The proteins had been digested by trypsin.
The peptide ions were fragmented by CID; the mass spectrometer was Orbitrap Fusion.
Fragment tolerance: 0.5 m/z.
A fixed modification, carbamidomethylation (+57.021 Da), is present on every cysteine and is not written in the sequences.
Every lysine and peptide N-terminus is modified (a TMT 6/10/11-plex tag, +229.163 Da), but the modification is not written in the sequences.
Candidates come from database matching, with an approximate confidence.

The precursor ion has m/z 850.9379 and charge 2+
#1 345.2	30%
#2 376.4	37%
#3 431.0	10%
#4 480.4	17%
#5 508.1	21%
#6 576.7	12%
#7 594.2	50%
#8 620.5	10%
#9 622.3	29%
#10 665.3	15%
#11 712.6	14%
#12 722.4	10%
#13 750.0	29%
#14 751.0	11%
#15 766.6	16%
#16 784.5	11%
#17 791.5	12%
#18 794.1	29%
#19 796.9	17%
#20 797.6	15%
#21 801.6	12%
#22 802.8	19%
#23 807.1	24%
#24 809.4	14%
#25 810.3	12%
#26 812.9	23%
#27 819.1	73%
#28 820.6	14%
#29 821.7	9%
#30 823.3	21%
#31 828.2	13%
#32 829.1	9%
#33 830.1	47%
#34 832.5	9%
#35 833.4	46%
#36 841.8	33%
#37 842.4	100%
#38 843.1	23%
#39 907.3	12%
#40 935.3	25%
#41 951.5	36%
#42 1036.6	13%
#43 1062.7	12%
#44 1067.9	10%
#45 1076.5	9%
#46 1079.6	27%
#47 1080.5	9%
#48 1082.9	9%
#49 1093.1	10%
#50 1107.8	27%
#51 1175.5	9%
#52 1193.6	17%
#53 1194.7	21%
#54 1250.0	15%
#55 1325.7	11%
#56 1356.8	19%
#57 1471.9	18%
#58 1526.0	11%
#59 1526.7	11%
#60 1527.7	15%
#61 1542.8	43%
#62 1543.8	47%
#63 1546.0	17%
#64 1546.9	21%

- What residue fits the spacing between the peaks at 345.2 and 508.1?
  Gap of 162.9 observed, consistent with residue mass 163.1 for tyrosine (Y).

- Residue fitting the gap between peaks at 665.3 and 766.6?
  The gap amounts to 101.3; the matching residue is threonine (T) at residue mass 101.0.

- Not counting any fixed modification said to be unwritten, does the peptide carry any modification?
  Nope.

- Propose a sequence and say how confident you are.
  DYNQGQTASMK (prob. 0.99)

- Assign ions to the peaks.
  376.4 -> y1, 665.3 -> y4, 766.6 -> y5, 951.5 -> y7, 1079.6 -> y8, 1193.6 -> y9, 1356.8 -> y10, 345.2 -> b1, 508.1 -> b2, 622.3 -> b3, 935.3 -> b6, 1036.6 -> b7, 1194.7 -> b9, 1325.7 -> b10, 1175.5 -> y9-H2O, 480.4 -> a2, 722.4 -> a4, 594.2 -> y3 or a3, 842.4 -> prec-H2O^2, 1080.5 -> y8 isotope

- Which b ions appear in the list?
  b1, b2, b3, b6, b7, b9 and b10.

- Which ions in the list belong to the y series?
  y1, y4, y5, y7, y8, y9 and y10.

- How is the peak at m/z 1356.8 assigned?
  The ion at m/z 1356.8 is y10, corresponding to the last 10 residues (YNQGQTASMK), charge 1+.

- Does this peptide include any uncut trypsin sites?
  There are none.